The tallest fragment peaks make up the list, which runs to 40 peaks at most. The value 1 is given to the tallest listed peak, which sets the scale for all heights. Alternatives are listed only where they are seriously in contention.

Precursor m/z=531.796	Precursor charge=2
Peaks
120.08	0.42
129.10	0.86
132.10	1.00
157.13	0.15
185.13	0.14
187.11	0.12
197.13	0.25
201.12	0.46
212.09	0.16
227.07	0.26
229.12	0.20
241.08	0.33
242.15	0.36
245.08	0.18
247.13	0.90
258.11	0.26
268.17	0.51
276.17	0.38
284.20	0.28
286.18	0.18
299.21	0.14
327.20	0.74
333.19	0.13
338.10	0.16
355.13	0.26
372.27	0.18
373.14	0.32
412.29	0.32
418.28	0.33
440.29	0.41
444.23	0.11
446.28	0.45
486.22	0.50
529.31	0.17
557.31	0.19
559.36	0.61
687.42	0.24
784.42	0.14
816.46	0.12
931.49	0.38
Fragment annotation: 120.08 Imm-F; 132.10 y1+; 227.07 int ED-H2O; 229.12 y2-H2O+; 242.15 int IQ; 245.08 int ED; 247.13 y2+; 258.11 int QE; 276.17 b2+; 284.20 int GLI; 299.21 int KGL; 333.19 b3+; 355.13 int QED-H2O; 373.14 int QED; 412.29 int KGLI; 418.28 a4+; 446.28 b4+; 486.22 y4-H2O+; 559.36 b5+; 687.42 b6+; 816.46 b7+; 931.49 b8+
Rank 1: FKGLIQEDL
Chance of being right: 0.99
Alternative assignments: none in contention
Mods: none
Formula: C49H79N11O15
Calculated monoisotopic mass: 1061.5757 Da
Matched intensity: 60%
Bond coverage: 7 of 8
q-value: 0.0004
Measured neutral mass: 1061.577 Da
Stretches of unproven order: F1-K2

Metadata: The biological material was derived from Caenorhabditis elegans. The protease used was chymotrypsin.